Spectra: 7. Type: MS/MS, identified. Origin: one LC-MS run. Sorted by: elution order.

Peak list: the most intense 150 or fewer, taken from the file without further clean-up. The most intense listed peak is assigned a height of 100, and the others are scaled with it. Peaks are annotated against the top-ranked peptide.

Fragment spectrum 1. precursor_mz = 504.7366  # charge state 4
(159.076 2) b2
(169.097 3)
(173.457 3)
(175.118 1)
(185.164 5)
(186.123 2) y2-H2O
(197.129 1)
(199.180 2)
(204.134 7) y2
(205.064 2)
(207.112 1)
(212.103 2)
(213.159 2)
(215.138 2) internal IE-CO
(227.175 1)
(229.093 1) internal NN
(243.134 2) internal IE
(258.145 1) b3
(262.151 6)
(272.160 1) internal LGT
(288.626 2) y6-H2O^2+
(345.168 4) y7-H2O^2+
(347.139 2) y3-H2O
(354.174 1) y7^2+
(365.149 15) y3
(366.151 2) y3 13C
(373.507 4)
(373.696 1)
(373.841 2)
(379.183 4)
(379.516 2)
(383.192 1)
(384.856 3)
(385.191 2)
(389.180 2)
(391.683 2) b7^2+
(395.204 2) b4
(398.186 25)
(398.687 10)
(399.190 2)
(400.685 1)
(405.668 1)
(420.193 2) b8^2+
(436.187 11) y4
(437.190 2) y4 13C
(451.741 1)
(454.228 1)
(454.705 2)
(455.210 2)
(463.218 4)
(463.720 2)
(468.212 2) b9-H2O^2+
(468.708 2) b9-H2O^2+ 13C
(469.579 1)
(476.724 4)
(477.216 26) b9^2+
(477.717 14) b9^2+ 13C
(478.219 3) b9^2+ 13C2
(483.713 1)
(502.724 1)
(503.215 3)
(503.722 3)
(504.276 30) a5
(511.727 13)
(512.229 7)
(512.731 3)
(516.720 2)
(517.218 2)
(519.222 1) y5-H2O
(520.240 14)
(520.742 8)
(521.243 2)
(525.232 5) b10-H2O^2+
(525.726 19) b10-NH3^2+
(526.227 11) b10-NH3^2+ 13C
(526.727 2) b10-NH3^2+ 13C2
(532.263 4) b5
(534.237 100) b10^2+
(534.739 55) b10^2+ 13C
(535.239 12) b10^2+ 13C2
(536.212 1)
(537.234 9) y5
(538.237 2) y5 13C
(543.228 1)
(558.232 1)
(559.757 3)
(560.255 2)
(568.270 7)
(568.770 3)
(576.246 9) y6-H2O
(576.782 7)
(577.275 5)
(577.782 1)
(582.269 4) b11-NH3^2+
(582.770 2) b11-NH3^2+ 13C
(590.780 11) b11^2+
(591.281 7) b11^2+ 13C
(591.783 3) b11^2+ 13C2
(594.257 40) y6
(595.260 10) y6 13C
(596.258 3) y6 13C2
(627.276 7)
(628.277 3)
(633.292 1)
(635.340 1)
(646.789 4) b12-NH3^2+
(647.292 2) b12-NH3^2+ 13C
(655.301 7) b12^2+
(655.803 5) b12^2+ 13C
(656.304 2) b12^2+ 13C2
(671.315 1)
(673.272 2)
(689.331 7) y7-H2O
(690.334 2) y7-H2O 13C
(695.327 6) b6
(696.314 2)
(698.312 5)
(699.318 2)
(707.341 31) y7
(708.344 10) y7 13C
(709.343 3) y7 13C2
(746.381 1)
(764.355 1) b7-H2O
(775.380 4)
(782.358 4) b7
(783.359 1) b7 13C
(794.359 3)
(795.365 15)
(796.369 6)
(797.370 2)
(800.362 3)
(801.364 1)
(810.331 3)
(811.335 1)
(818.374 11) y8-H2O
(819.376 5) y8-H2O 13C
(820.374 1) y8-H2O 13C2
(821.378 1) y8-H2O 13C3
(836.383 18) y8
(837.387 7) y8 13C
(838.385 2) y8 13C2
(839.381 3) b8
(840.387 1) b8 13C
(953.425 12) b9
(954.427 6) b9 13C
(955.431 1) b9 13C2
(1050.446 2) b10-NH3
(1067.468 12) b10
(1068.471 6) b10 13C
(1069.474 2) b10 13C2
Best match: TGVHHYSGNNIELGTAC[+58.0055]GK
P(correct): 0.90
Probable second peptide in the scan: LVPASYDSR/2 at m/z 504.26, with y1 175.118, b2 213.159, y2 262.151, y5 627.276, y6 698.312, b7 746.381, y7 795.365

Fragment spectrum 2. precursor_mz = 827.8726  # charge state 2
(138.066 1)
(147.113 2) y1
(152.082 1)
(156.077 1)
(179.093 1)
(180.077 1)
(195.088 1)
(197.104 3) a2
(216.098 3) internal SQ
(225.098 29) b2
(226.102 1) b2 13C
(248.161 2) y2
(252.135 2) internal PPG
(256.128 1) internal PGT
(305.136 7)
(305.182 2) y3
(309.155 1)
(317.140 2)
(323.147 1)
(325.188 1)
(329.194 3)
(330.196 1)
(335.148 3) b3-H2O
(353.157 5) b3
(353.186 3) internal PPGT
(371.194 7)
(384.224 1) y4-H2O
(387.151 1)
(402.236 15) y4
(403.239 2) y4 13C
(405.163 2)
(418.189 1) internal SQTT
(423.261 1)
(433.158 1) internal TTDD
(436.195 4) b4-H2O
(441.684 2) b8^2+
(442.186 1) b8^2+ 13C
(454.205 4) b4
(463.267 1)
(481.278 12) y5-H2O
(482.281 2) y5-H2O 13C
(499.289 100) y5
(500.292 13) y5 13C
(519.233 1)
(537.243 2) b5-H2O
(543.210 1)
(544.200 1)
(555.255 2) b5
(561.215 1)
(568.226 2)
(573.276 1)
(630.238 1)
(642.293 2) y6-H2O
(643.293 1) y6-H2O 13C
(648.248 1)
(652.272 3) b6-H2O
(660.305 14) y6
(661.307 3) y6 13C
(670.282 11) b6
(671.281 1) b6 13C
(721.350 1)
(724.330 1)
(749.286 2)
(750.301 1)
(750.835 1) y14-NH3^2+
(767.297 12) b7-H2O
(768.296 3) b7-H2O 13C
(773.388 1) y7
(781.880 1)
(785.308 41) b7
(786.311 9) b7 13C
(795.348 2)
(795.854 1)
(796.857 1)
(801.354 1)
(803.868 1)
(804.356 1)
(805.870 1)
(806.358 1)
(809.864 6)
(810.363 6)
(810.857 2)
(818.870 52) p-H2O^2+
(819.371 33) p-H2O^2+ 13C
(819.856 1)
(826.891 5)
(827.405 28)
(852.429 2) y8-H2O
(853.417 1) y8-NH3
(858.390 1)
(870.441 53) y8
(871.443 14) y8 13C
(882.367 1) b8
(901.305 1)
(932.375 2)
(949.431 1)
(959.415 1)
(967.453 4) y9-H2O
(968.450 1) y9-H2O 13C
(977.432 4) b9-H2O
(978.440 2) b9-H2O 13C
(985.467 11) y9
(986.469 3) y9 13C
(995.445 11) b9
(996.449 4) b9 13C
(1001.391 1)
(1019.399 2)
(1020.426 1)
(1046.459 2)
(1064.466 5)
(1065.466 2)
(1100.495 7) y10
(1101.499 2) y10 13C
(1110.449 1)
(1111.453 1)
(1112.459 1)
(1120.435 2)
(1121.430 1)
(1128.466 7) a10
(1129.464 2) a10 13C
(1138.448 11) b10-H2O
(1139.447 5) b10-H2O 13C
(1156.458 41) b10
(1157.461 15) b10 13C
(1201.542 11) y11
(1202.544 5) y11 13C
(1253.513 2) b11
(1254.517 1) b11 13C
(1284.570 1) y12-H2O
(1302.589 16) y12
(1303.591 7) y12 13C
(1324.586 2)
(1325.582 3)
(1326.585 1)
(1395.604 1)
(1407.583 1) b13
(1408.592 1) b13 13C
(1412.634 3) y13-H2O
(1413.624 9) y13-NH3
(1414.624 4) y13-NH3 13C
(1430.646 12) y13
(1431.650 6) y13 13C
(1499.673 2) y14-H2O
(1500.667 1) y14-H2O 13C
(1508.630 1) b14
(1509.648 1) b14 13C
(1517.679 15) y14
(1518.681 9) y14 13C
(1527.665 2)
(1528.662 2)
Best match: HSQTTDDPLC[+58.0055]PPGTK
P(correct): 0.90

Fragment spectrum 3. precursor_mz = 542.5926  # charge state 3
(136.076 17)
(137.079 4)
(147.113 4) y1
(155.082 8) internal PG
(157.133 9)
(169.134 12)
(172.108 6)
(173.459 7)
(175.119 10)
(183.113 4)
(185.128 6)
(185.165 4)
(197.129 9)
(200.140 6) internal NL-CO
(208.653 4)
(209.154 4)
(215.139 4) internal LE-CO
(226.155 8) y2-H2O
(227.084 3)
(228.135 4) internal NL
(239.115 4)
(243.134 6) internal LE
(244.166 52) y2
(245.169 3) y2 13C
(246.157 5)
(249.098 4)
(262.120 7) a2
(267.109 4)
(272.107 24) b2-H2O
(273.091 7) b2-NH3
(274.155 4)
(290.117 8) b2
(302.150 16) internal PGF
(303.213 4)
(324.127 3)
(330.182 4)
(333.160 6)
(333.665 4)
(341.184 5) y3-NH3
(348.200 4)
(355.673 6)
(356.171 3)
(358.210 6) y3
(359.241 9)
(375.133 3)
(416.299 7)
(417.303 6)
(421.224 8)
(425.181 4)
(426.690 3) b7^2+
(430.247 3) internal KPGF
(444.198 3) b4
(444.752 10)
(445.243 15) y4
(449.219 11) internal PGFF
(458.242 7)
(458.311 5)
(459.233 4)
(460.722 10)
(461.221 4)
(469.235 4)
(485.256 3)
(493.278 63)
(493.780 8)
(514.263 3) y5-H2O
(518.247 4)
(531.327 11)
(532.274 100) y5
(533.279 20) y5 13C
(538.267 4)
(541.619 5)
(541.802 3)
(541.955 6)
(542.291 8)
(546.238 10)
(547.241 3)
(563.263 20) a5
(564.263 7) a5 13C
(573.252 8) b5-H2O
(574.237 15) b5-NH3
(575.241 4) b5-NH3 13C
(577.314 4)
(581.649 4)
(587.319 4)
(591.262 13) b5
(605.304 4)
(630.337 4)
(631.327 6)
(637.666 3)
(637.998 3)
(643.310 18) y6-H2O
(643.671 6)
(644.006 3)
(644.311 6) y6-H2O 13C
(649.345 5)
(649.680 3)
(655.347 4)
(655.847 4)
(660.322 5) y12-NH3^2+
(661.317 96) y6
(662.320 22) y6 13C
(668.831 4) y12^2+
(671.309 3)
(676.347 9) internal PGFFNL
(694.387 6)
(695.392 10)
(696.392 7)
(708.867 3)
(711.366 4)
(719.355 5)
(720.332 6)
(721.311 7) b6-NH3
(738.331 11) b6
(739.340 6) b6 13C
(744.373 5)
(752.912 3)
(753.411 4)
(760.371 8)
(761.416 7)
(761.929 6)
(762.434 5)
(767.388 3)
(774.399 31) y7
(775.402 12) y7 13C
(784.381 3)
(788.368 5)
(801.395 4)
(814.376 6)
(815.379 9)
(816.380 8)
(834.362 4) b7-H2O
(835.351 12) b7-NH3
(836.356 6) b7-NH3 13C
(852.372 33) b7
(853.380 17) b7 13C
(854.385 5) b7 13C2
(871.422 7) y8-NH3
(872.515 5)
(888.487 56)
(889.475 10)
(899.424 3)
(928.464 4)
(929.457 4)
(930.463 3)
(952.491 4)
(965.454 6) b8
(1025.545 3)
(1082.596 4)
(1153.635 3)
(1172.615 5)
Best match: C[+58.0055]KPGFFNLESSNPK
P(correct): 0.90

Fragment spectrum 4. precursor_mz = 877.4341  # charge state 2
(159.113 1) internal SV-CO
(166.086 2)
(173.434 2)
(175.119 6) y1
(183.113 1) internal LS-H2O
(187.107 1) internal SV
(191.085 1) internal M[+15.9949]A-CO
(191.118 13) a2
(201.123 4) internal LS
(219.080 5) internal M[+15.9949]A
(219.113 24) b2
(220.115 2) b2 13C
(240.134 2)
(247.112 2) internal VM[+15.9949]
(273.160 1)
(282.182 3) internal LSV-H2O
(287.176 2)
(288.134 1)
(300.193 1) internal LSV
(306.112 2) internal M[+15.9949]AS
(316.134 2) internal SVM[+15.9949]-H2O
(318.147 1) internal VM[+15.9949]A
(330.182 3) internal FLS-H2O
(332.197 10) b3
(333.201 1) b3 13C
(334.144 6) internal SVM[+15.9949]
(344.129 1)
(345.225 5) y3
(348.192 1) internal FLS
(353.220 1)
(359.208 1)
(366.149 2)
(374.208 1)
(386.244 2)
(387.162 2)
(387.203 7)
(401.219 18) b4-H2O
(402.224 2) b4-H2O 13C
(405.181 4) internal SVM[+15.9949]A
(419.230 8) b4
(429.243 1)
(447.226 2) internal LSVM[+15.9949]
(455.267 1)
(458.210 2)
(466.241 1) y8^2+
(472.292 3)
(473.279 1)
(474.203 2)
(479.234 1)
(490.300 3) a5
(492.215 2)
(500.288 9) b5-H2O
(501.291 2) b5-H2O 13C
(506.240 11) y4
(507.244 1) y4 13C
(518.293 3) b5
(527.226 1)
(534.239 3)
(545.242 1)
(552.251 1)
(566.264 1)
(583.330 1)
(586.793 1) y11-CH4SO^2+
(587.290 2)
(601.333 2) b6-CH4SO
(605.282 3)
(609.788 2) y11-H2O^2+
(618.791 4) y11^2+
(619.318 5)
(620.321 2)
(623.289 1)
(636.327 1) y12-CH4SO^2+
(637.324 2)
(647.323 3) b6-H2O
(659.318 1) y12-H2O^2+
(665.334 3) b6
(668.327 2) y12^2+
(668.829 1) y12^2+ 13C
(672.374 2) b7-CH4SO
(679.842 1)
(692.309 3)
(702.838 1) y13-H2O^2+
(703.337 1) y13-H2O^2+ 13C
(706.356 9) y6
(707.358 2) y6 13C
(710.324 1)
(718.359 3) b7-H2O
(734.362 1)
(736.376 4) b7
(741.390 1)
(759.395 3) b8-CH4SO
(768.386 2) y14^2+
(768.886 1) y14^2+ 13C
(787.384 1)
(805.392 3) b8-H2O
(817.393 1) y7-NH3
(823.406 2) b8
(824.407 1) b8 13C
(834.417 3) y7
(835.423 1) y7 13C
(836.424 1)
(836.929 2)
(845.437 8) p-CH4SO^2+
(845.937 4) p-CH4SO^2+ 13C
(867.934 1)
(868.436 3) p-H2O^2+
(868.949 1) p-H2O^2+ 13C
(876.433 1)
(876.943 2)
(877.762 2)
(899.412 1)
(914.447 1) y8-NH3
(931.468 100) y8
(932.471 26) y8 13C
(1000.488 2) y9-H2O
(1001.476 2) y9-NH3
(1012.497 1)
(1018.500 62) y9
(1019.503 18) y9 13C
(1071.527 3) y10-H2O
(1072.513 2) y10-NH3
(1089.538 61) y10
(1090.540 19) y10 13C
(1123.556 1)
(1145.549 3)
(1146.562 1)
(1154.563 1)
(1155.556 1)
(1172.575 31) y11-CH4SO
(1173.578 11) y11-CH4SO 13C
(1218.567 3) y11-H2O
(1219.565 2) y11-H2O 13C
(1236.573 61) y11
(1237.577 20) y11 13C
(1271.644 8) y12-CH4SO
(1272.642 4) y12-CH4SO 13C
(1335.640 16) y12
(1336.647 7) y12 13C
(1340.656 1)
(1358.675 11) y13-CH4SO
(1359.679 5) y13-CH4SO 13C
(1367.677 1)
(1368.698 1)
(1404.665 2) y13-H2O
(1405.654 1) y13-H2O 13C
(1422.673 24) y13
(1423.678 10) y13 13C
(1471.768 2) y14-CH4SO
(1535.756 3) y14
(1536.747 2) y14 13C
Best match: AFLSVM[+15.9949]ASPQSLC[+58.0055]GLR
P(correct): 0.90

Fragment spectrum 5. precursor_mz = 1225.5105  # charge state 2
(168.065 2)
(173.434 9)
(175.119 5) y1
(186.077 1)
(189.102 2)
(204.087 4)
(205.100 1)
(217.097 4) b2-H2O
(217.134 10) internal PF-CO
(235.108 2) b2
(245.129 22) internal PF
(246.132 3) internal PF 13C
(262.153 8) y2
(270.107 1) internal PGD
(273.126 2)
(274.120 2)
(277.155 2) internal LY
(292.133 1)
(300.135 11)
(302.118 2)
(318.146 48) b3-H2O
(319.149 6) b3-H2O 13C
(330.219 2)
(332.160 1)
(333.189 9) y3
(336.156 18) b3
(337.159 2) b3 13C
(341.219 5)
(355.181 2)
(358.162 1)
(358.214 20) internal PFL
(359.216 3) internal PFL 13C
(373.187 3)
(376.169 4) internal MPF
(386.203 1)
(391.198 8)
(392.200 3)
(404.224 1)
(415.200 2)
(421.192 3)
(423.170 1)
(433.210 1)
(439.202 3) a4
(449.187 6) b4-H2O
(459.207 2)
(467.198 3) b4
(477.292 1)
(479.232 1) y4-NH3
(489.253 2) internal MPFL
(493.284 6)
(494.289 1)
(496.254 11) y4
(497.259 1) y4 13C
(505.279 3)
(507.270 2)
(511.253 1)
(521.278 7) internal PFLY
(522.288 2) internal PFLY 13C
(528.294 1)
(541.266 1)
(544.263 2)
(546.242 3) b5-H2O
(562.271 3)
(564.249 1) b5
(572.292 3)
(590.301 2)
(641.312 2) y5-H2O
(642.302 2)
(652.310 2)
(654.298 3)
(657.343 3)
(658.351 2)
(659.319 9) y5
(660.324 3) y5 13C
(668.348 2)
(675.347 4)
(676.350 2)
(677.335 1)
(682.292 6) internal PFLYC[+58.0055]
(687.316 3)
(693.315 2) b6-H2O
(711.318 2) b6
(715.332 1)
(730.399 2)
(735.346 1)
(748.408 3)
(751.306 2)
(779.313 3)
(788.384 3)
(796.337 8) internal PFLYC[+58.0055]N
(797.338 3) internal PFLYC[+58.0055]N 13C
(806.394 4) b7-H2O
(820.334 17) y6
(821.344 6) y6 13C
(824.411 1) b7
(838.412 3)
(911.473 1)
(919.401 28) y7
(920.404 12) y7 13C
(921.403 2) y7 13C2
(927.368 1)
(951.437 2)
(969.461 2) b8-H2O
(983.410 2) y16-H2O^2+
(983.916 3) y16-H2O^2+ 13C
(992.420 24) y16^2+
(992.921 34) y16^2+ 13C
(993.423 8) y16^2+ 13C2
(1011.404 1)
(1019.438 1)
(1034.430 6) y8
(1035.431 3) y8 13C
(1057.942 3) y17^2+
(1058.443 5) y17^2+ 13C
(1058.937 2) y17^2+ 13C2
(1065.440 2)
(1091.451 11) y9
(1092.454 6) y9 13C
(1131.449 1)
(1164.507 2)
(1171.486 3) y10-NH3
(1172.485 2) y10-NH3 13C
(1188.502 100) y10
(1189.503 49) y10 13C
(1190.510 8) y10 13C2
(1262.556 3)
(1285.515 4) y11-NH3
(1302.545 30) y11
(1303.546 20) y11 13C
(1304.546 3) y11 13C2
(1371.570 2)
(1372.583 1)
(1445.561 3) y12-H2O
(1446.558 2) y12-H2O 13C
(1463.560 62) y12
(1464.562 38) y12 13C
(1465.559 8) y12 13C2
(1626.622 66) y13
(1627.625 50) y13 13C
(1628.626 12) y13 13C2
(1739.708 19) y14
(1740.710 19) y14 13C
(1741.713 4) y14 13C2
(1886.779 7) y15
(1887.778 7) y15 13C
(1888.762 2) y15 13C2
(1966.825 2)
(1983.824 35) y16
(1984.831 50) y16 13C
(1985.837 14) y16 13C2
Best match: FSTMPFLYC[+58.0055]NPGDVC[+58.0055]YYASR
P(correct): 0.90

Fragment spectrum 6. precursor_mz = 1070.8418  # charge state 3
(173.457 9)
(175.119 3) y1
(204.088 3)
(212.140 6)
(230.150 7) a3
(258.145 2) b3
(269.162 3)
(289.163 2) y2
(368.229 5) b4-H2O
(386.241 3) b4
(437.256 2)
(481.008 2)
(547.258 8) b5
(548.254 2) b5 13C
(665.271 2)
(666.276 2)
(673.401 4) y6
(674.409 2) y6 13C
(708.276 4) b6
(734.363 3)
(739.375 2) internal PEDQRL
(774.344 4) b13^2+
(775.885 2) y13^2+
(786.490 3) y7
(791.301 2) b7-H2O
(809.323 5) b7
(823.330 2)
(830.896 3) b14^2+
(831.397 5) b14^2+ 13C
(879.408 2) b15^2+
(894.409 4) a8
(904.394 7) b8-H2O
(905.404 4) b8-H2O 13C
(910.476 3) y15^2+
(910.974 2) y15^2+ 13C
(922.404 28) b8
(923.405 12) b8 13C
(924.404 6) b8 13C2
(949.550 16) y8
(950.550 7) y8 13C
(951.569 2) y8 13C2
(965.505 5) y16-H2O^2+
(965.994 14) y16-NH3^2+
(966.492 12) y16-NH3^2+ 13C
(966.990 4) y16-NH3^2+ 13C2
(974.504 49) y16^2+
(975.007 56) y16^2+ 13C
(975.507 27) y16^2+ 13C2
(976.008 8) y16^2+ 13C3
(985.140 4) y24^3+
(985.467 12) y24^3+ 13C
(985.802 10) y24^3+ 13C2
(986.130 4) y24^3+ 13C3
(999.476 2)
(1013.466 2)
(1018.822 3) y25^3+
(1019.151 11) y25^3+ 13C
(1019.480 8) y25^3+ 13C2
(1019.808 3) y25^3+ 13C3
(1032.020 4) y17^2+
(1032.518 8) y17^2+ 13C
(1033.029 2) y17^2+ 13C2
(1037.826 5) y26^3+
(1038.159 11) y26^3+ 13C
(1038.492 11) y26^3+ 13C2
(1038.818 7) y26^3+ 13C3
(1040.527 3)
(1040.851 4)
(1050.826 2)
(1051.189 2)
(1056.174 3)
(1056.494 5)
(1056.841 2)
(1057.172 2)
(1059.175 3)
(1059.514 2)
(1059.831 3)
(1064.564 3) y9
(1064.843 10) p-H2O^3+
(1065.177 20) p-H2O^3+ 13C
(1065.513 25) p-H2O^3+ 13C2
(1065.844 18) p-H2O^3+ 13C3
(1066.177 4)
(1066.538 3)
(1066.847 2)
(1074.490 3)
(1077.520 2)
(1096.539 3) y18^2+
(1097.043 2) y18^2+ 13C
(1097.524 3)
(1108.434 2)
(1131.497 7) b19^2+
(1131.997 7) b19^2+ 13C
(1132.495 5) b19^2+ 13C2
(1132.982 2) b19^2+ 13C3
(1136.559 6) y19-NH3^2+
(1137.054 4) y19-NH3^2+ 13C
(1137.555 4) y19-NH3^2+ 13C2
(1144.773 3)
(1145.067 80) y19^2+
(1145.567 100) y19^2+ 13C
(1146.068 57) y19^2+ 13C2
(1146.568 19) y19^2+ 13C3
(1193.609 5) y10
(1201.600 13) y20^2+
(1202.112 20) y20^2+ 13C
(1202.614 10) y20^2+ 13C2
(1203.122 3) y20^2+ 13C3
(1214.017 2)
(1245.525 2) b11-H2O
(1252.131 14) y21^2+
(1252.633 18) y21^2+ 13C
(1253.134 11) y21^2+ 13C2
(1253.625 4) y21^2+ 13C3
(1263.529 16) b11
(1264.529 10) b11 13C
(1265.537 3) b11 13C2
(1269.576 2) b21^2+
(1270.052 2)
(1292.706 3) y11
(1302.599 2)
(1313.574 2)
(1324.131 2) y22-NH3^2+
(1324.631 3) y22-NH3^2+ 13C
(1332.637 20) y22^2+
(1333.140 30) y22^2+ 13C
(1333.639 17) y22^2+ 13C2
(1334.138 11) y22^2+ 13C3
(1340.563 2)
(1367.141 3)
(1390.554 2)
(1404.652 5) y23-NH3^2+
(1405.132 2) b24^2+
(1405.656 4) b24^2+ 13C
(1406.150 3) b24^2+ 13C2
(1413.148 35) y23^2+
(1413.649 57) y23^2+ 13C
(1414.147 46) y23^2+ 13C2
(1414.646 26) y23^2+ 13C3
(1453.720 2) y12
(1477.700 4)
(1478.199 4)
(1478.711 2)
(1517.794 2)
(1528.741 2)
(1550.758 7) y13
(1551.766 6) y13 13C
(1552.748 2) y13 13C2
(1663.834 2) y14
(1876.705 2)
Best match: VGTKC[+58.0055]C[+58.0055]TLPEDQRLPC[+58.0055]VEDYLSAILNR
P(correct): 0.90

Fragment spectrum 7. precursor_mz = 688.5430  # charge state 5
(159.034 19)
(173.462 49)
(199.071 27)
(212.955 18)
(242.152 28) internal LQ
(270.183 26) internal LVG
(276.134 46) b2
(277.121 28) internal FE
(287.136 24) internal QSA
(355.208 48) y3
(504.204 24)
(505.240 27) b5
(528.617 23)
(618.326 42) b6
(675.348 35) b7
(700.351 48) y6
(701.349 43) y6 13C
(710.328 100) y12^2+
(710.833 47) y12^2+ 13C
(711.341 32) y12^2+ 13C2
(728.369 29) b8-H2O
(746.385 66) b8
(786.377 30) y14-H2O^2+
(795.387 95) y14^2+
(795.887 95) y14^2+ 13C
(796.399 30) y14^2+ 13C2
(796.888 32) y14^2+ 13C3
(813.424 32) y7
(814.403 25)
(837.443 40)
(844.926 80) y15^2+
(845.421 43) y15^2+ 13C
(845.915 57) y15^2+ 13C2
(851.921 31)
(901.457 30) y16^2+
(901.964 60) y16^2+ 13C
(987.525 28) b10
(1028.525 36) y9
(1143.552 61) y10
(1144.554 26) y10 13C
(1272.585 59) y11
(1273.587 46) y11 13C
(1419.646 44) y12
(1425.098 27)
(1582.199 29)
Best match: FQSAAIGALQEASEAYLVGLFEDTNLC[+58.0055]AIHAK
P(correct): 0.90

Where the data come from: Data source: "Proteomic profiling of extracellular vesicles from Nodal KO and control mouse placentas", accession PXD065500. Species sampled: Mus musculus. Conditions of this sample: material: placental extracellular vesicles; time: embryonic day 10.5; extract: size exclusion chromatography EVs, gel band. Protein cleavage by trypsin. Acquired on Orbitrap Fusion.